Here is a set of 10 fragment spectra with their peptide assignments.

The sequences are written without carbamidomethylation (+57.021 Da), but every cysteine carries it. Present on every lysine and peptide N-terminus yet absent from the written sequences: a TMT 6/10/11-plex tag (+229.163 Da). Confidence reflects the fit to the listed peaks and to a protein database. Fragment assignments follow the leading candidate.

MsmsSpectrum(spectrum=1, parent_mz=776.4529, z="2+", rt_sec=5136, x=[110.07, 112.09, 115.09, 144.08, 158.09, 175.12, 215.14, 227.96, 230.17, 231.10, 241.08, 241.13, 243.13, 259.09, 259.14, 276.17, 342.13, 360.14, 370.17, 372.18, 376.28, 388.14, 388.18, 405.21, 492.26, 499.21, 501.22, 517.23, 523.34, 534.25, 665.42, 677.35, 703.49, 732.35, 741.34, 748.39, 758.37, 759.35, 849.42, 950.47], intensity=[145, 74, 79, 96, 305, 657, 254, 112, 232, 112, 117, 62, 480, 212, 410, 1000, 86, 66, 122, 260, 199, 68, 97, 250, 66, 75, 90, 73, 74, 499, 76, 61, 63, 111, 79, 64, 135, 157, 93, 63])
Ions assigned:
- 376.28: y1 +K
- 703.49: y4 +TLI
- 492.26: b2 +FD
- 849.42: b5 +ELD
- 950.47: b6 +T
- 230.17: tag ion
Ranked matches:
- FDELDTLIK, probability 90%
Residues whose order the peaks leave open: F1-D2, E3-D5

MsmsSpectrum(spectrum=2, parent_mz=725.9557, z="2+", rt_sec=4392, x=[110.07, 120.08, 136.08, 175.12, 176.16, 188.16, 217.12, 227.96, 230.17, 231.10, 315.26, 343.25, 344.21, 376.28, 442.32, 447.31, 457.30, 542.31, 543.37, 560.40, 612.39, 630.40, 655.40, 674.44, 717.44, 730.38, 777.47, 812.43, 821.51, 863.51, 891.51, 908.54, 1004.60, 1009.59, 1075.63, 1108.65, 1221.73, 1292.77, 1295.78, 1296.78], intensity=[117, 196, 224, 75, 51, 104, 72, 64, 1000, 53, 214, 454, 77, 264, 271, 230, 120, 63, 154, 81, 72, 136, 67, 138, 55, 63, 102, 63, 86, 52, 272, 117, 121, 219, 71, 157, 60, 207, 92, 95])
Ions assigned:
- 376.28: y1 +K
- 447.31: y2 +A
- 560.40: y3 +L
- 674.44: y4 +N
- 821.51: y5 +F
- 908.54: y6 +S
- 1009.59: y7 +T
- 1108.65: y8 +V
- 343.25: b1 +L
- 442.32: b2 +V
- 543.37: b3 +T
- 630.40: b4 +S
- 777.47: b5 +F
- 891.51: b6 +N
- 1004.60: b7 +L
- 1075.63: b8 +A
- 612.39: b4-H2O
- 315.26: a1
- 863.51: a6
- 717.44: prec-NH3(2+)
- 120.08: imm(F)
- 230.17: tag ion
Ranked matches:
- LVTSFNLAK, probability 99%
Organism: Drosophila melanogaster
Residues whose order the peaks leave open: none

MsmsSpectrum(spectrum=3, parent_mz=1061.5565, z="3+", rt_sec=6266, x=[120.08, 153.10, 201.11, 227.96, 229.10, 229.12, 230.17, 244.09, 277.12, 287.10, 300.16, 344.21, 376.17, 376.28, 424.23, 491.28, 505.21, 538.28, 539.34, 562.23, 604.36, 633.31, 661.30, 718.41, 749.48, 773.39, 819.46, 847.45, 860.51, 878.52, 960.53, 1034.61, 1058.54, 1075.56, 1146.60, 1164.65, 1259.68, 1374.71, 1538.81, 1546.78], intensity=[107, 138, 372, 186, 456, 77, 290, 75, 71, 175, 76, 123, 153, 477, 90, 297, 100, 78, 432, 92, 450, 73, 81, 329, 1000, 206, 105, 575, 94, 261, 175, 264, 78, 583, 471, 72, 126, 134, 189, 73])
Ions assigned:
- 376.28: y1 +K
- 539.34: y2 +Y
- 749.48: y4 +PI
- 878.52: y5 +E
- 1034.61: y7 +GV
- 1538.81: y11
- 344.21: b1 +N
- 491.28: b2 +F
- 604.36: b3 +I
- 718.41: b4 +N
- 847.45: b5 +E
- 960.53: b6 +L
- 1075.56: b7 +D
- 1146.60: b8 +A
- 1259.68: b9 +I
- 1374.71: b10 +D
- 860.51: y5-H2O
- 1058.54: b7-NH3
- 819.46: a5
- 201.11: internal-PM-CO
- 229.10: internal-PM
- 229.12: internal-LD
- 244.09: internal-NE
- 277.12: internal-FE
- 287.10: internal-DNG
- 300.16: internal-LDA
- 376.17: internal-PMF
- 505.21: internal-PMFE
- 562.23: internal-PMFEG
- 661.30: internal-PMFEGV
- 120.08: imm(F)
- 230.17: tag ion
Ranked matches:
- NFINELDAIDNGVPMFEGVEPIYK, probability 99%
Residues whose order the peaks leave open: N11-V13, P14-E17, G18-V19, P21-I22

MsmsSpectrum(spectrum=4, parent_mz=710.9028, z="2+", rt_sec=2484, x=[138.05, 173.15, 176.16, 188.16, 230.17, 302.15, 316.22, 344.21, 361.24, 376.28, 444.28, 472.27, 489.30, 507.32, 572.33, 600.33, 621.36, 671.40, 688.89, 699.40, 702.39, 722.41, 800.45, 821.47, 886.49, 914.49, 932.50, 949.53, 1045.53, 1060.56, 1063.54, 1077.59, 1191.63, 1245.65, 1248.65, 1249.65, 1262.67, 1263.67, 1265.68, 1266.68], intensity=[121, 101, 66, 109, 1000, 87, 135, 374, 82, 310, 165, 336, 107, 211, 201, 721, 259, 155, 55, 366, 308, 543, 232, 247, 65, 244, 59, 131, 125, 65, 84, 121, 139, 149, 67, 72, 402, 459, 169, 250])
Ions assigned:
- 376.28: y1 +K
- 507.32: y2 +M
- 621.36: y3 +N
- 722.41: y4 +T
- 821.47: y5 +V
- 949.53: y6 +Q
- 1077.59: y7 +Q
- 344.21: b1 +N
- 472.27: b2 +Q
- 600.33: b3 +Q
- 699.40: b4 +V
- 800.45: b5 +T
- 914.49: b6 +N
- 1045.53: b7 +M
- 932.50: y6-NH3
- 1060.56: y7-NH3
- 316.22: a1
- 444.28: a2
- 572.33: a3
- 671.40: a4
- 886.49: a6
- 702.39: prec-NH3(2+)
- 230.17: tag ion
Ranked matches:
- NQQVTNMK, probability 99%
Organism: Drosophila melanogaster
Residues whose order the peaks leave open: none

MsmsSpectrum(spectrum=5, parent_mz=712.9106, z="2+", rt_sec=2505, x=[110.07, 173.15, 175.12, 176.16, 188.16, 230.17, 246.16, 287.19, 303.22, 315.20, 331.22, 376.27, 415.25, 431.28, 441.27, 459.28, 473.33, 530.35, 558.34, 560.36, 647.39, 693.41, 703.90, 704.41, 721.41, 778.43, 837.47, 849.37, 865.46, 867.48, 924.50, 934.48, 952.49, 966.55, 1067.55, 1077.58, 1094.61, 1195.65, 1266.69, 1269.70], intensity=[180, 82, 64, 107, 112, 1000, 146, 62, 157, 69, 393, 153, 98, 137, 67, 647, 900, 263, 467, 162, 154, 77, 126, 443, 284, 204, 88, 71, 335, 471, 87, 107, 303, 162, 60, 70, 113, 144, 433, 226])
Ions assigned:
- 376.27: y1 +K
- 473.33: y2 +P
- 560.36: y3 +S
- 647.39: y4 +S
- 704.41: y5 +G
- 867.48: y6 +Y
- 966.55: y7 +V
- 1094.61: y8 +Q
- 331.22: b1 +T
- 459.28: b2 +Q
- 558.34: b3 +V
- 721.41: b4 +Y
- 778.43: b5 +G
- 865.46: b6 +S
- 952.49: b7 +S
- 1077.58: y8-NH3
- 441.27: b2-H2O
- 934.48: b7-H2O
- 303.22: a1
- 431.28: a2
- 530.35: a3
- 693.41: a4
- 837.47: a6
- 924.50: a7
- 703.90: prec-H2O(2+)
- 230.17: tag ion
Ranked matches:
- TQVYGSSPK, probability 99%
Organism: Drosophila melanogaster
Residues whose order the peaks leave open: none

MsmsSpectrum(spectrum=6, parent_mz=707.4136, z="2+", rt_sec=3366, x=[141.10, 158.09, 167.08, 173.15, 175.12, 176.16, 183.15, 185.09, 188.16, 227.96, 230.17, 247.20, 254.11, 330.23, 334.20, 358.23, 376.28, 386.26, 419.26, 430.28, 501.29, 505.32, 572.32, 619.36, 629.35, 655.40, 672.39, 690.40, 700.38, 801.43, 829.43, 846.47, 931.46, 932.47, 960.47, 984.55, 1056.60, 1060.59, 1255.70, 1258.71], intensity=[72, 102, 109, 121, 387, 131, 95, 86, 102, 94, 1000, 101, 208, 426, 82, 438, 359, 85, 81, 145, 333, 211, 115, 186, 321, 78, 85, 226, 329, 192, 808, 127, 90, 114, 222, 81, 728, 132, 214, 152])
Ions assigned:
- 175.12: y1 +R
- 430.28: y4 +AIA
- 846.47: y8
- 1056.60: y10 +PI
- 358.23: b1 +Q
- 655.40: b4 +PIS
- 984.55: b7 +VTE
- 158.09: y1-NH3
- 330.23: a1
- 230.17: tag ion
Ranked matches:
- QPISVTEAIAR, probability 99%
Organism: Drosophila melanogaster
Residues whose order the peaks leave open: P2-I3, V5-E7, A8-A10

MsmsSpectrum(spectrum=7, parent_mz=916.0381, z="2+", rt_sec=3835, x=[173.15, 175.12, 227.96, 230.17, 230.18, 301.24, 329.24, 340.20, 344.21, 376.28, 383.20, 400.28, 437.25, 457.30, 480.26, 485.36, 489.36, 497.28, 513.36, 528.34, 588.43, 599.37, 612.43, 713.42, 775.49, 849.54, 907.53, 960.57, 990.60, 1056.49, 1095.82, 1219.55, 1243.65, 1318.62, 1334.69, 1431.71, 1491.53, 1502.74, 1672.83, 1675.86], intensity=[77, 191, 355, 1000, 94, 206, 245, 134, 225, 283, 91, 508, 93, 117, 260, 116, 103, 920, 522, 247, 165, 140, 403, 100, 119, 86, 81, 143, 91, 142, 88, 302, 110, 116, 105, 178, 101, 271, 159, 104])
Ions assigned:
- 376.28: y1 +K
- 489.36: y2 +L
- 588.43: y3 +V
- 990.60: y7
- 344.21: b1 +N
- 457.30: b2 +L
- 528.34: b3 +A
- 599.37: b4 +A
- 713.42: b5 +N
- 1243.65: b10
- 907.53: prec-NH3(2+)
- 230.17: tag ion
Ranked matches:
- NLAANQSSIDVLK, probability 99%
Organism: Drosophila melanogaster
Residues whose order the peaks leave open: S7-D10

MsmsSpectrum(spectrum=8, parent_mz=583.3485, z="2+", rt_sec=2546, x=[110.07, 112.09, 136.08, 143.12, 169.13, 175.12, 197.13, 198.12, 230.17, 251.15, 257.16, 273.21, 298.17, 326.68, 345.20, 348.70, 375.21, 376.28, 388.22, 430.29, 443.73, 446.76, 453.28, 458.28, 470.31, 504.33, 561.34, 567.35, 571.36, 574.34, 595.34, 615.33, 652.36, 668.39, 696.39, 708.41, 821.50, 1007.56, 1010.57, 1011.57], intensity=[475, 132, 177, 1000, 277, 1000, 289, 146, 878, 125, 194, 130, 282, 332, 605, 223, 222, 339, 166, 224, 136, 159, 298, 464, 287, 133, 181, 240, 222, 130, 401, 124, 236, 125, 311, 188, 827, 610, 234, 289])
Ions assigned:
- 175.12: y1 +R
- 470.31: y4 +PVV
- 571.36: y5 +T
- 708.41: y6 +H
- 821.50: y7 +L
- 345.20: b1 +D
- 458.28: b2 +L
- 595.34: b3 +H
- 696.39: b4 +T
- 348.70: b4(2+)
- 446.76: b6(2+) +PV
- 257.16: y2-NH3
- 453.28: y4-NH3
- 388.22: b5-H2O(2+)
- 430.29: a2
- 567.35: a3
- 668.39: a4
- 574.34: prec-H2O(2+)
- 169.13: internal-PV-CO
- 197.13: internal-PV
- 251.15: internal-LH
- 298.17: internal-TPV
- 110.07: imm(H)
- 112.09: imm(R-NH3)
- 230.17: tag ion
Ranked matches:
- DLHTPVVR, probability 99%
Organism: Drosophila melanogaster
Residues whose order the peaks leave open: P5-V6

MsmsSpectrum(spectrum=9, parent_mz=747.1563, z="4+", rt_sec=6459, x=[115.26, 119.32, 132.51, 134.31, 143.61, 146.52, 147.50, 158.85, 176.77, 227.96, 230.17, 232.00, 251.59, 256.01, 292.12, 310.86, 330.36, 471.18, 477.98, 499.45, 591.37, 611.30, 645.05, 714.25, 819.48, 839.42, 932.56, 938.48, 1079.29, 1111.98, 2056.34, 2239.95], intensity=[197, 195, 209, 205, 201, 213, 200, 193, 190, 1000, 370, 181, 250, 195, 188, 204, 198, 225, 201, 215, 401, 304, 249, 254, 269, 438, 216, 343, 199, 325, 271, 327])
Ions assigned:
- 591.37: y3 +TNK
- 819.48: y5 +DL
- 932.56: y6 +I
- 611.30: b3 +YAM(ox)
- 839.42: b5 +LD
- 938.48: b6 +V
- 230.17: tag ion
Ranked matches:
- YAM(ox)LDVLNTGAM(ox)IGQTLIDLTNK, probability 90%
Residues whose order the peaks leave open: Y1-M3, L4-D5, L7-L17, D19-L20, T21-K23

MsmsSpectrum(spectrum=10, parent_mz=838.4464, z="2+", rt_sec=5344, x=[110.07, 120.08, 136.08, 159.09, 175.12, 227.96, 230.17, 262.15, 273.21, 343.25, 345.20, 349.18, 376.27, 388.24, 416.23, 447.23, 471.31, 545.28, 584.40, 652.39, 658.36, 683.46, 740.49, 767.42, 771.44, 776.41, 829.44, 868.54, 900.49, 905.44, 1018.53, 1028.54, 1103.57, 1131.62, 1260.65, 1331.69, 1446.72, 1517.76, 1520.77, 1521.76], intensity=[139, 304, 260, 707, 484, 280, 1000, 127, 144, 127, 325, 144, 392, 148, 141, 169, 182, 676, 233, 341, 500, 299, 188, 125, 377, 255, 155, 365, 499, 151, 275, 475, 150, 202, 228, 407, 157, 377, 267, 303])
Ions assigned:
- 175.12: y1 +R
- 262.15: y2 +S
- 349.18: y3 +S
- 776.41: y6 +QWI
- 905.44: y7 +E
- 1018.53: y8 +L
- 1131.62: y9 +I
- 1260.65: y10 +E
- 1331.69: y11 +A
- 345.20: b1 +D
- 416.23: b2 +A
- 545.28: b3 +E
- 658.36: b4 +I
- 771.44: b5 +L
- 900.49: b6 +E
- 1028.54: b7 +Q
- 388.24: a2
- 829.44: prec-H2O(2+)
- 159.09: imm(W)
- 230.17: tag ion
Ranked matches:
- DAEILEQWISSR, probability 99%
Organism: Drosophila melanogaster
Residues whose order the peaks leave open: W8-I9

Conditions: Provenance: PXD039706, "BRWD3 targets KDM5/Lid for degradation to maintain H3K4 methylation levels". The sample was taken from Drosophila melanogaster. Experimental condition: material: embryos; time: 18-24 h after egg laying; extract: anti-HA immunoprecipitation; mixed conditions: BRWD3-HA IP and Oregon-R control IP, 3 replicates each. enzyme=trypsin. Instrument = Orbitrap Fusion; fragmentation = HCD.